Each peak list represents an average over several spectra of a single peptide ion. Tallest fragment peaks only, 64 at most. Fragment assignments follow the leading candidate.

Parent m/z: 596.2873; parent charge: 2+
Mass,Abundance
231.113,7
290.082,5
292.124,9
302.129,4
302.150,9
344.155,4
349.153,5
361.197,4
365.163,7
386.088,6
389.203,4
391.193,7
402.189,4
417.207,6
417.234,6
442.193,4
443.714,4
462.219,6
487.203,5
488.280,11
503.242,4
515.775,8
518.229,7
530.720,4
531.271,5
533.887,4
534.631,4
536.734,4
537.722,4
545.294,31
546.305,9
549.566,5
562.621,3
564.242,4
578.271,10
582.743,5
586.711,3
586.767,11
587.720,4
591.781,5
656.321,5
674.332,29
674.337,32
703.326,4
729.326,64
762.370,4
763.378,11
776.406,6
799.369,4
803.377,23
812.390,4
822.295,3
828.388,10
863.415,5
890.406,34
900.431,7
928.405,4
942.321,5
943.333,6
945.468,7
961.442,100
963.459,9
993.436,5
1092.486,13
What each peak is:
y3: 417.234
y4: 488.280
y5: 545.294
y6: 674.337
y7: 803.377
y7++: 402.189
y8: 890.406
y9: 961.442
y10: 1092.486
b2: 231.113
b3: 302.150
b5: 518.229
y6-H2O: 656.321
y5 isotope: 546.305
Candidate peptides: {"VMASEEGAEIR": 0.99}
Formula: C48H82N14O19S; Calculated monoisotopic mass: 1190.5601 Da; Cleavages seen: 8 of 10; Order not fixed by the main ion series: E9-R11

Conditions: The specimen is from Zea mays. MS2 fragmentation method: CID.